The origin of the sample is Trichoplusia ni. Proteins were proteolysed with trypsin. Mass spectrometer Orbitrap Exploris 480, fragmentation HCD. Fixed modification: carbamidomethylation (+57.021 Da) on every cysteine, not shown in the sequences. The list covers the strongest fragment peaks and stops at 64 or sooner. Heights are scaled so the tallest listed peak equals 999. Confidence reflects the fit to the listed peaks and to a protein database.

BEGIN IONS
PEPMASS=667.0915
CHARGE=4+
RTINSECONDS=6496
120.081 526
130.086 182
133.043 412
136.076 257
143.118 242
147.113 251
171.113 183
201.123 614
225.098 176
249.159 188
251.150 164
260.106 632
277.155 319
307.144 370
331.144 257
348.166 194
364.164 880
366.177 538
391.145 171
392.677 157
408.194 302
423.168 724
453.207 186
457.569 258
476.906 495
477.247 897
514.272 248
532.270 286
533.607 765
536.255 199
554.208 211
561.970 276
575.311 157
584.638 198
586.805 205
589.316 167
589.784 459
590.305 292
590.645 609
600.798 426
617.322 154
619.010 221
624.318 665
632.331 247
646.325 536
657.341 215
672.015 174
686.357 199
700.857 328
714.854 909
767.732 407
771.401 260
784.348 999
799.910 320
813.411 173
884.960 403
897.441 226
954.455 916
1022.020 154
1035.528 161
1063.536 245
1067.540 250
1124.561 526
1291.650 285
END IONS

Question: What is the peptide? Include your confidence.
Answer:
1. DLHSSTYARFLHLGLGLCFLGCK (99%)

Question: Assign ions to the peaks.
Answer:
m/z 120.081: imm(F)
m/z 130.086: y1-NH3+
m/z 133.043: imm(C(cam))
m/z 136.076: imm(Y)
m/z 143.118: internal-LG-CO
m/z 147.113: y1+
m/z 171.113: internal-LG
m/z 201.123: a2+
m/z 225.098: internal-HS
m/z 251.150: internal-LH
m/z 307.144: y2+
m/z 331.144: internal-GLC
m/z 348.166: b3-H2O+
m/z 364.164: y3+
m/z 366.177: b3+
m/z 392.677: y6++
m/z 453.207: b4+
m/z 476.906: b12+++
m/z 477.247: y4+
m/z 533.607: b14+++
m/z 589.784: b10++
m/z 590.305: b16+++
m/z 590.645: b16+++ iso1
m/z 624.318: y5+
m/z 646.325: b11++
m/z 714.854: b12++
m/z 771.401: b13++
m/z 784.348: y6+
m/z 799.910: b14++
m/z 884.960: b16++
m/z 897.441: y7+
m/z 954.455: y8+
m/z 1067.540: y9+
m/z 1124.561: y10+
m/z 1291.650: b11+

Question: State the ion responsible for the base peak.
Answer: The m/z 784.348 peak is y6+, meaning the last 6 residues (CFLGCK), charge 1+.